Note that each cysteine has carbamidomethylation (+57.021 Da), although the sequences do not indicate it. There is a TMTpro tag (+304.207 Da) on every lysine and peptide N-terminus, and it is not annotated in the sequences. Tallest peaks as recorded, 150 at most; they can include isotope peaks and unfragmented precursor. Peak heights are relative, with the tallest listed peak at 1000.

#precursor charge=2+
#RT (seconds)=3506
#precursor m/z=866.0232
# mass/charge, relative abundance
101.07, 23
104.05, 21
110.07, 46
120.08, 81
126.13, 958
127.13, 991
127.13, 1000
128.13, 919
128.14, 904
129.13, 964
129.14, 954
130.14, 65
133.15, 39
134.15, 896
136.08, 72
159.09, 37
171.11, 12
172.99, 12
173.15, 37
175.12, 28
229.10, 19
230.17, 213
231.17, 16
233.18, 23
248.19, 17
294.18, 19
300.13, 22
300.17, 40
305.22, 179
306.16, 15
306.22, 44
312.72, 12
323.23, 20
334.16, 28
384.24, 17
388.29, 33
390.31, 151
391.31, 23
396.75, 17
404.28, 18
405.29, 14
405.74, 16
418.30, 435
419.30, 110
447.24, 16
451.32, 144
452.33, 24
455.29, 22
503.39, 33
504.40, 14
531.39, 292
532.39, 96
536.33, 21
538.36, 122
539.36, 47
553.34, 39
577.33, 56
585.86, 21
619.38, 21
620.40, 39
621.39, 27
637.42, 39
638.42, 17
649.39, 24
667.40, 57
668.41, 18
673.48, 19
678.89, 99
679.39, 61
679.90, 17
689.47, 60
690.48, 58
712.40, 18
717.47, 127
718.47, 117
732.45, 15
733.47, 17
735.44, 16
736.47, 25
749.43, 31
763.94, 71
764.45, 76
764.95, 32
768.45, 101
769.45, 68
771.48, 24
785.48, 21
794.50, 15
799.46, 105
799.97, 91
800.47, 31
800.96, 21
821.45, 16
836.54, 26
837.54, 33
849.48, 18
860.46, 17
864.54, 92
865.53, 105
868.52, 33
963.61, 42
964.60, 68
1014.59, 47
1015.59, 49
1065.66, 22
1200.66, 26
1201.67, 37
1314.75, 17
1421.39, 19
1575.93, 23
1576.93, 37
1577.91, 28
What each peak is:
ion	m/z
F immonium	120.08
reporter	126.13
reporter	127.13
reporter	127.13
reporter	128.13
reporter	128.14
reporter	129.13
reporter	129.14
reporter	130.14
reporter	133.15
reporter	134.15
W immonium	159.09
int LW	300.17
intact tag	305.22
int WF-CO	306.16
intact tag M+1	306.22
int WF	334.16
a1	390.31
a1 M+1	391.31
b1	418.30
b1 M+1	419.30
int LWF	447.24
y1	451.32
y1 M+1	452.33
a2	503.39
a2 M+1	504.40
b2	531.39
b2 M+1	532.39
y2	538.36
y2 M+1	539.36
y3-H2O	649.39
y3	667.40
y3 M+1	668.41
a3	689.47
b3	717.47
b3 M+1	718.47
y4	768.45
y4 M+1	769.45
b5	963.61
y6	1014.59
y6 M+1	1015.59
y7	1200.66
y7 M+1	1201.67
Likeliest peptide: LLWFVTESK
Probability: 99%
Not ruled out: none
Calculated monoisotopic mass: 1730.0264 Da; Error: +3.2 ppm; Matched intensity: 81%; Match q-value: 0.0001; Protein: Disco interacting protein 2 homolog C (Dip2c, E9PWR4); Position in protein: 466-474; Protein's organism: Mus musculus; Precursor neutral mass: 1730.032 Da; Residues the ladder does not order: F4-V5

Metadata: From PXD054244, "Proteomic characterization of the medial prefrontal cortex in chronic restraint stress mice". Source organism: Mus musculus. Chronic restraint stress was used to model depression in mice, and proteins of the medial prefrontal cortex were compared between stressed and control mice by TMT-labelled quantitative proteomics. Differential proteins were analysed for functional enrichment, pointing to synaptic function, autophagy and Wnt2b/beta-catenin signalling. The sample: material: medial prefrontal cortex. Digestion: trypsin. The experiment used Orbitrap Fusion Lumos as its mass spectrometer.